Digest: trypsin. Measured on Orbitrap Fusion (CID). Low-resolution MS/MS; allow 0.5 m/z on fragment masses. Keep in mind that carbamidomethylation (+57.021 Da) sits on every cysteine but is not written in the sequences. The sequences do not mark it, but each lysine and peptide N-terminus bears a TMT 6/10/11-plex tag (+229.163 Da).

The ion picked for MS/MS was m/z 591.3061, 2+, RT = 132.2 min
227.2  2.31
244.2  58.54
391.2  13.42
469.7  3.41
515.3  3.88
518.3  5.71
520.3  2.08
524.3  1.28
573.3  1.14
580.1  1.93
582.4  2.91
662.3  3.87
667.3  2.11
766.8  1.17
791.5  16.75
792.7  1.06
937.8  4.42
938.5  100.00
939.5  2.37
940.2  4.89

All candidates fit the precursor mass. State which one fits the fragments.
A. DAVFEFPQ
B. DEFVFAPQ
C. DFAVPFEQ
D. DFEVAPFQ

Candidate A, DAVFEFPQ.

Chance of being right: 0.99
Annotated peaks: {"938.5": "b6", "244.2": "y2", "791.5": "b5", "391.2": "y3", "515.3": "b3", "662.3": "b4", "582.4": "p-H2O++", "939.5": "b6 isotope", "227.2": "y2-NH3", "667.3": "y5", "520.3": "y4", "792.7": "b5 isotope"}